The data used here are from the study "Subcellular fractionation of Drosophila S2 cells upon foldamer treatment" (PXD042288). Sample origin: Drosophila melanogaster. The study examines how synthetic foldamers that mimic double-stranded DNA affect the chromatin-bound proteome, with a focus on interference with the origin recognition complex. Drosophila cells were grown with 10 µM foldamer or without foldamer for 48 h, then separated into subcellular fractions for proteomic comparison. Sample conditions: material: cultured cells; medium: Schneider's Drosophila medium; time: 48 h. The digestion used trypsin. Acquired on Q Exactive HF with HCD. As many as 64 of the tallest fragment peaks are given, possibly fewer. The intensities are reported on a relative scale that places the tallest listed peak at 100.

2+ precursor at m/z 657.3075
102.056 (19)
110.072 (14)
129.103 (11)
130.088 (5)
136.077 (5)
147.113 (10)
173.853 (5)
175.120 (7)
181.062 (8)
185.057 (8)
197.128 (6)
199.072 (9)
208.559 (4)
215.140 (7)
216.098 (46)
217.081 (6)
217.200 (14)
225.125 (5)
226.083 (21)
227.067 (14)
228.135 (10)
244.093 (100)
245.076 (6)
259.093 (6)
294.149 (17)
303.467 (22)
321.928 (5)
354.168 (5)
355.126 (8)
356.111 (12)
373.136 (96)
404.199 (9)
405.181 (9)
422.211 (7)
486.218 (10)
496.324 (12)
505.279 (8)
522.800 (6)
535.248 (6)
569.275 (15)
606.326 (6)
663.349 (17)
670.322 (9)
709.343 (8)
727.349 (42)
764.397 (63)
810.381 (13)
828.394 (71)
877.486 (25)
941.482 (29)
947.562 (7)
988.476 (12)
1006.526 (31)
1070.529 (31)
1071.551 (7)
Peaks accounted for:
y1 +K: 147.113
y2 +M(ox): 294.149
y3 +Q: 422.211
y4 +F: 569.275
y5 +T: 670.322
y6 +G: 727.349
y7 +T: 828.394
y8 +I: 941.482
y9 +E: 1070.529
b2 +NE: 244.093
b3 +E: 373.136
b4 +I: 486.218
y1-H2O: 129.103
y1-NH3: 130.088
y3-H2O: 404.199
y3-NH3: 405.181
y4-CH4SO: 505.279
y5-CH4SO: 606.326
y6-CH4SO: 663.349
y6-H2O: 709.343
y7-CH4SO: 764.397
y7-H2O: 810.381
y9-CH4SO: 1006.526
b2-H2O: 226.083
b2-NH3: 227.067
b3-H2O: 355.126
b3-NH3: 356.111
a2: 216.098
internal IT-H2O: 197.128
internal IT: 215.140
internal EE: 259.093
immonium E: 102.056
Interpretation: NEEITGTFQM(ox)K
P(correct): 99%
Lower-ranked matches: none in contention
Elemental formula: C55H88N14O21S; Calculated monoisotopic mass: 1312.5969 Da; Precursor mass error: +2.7 ppm; Explained intensity: 79%; Observed mass: 1312.600 Da; Residues whose order the peaks leave open: N1-E2